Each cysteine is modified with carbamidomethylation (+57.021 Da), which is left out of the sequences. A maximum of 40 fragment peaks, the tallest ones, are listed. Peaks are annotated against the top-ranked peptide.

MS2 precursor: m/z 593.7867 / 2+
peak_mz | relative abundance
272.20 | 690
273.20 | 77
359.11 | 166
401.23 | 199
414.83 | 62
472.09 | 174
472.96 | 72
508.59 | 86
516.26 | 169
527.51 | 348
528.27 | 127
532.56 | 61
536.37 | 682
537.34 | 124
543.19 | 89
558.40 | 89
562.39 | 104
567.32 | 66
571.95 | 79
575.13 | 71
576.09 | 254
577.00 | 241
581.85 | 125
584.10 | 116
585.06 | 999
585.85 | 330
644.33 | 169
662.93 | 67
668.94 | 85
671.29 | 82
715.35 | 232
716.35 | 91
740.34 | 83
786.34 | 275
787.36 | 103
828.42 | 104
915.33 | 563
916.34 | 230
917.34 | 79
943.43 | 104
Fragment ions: y(2) at 272.20; y(3) at 401.23; y(4) at 516.26; y(5) at 644.33; y(6) at 715.35; y(7) at 828.42; y(7)++ at 414.83; y(8) at 943.43; y(9)++ at 536.37; b(3) at 359.11; b(4) at 472.09; b(5) at 543.19; b(6) at 671.29; b(7) at 786.34; b(8) at 915.33; parent-H2O++ at 585.06; b(4) isotope at 472.96; y(6) isotope at 716.35; b(7) isotope at 787.36; b(8) isotope at 916.34
Interpretation: DQDLAKDEPR
Probability: 99%
Modifications: none
Molecular formula: C48H79N15O20
Precursor mass error: -3.1 ppm
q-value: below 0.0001

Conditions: Material from Magallana gigas was analysed. Experimental condition: material: gill mitochondria; extract: phosphoprotein-enriched mitochondrial proteins. Cleavage enzyme: trypsin. Expect fragment mass errors of up to 0.5 m/z.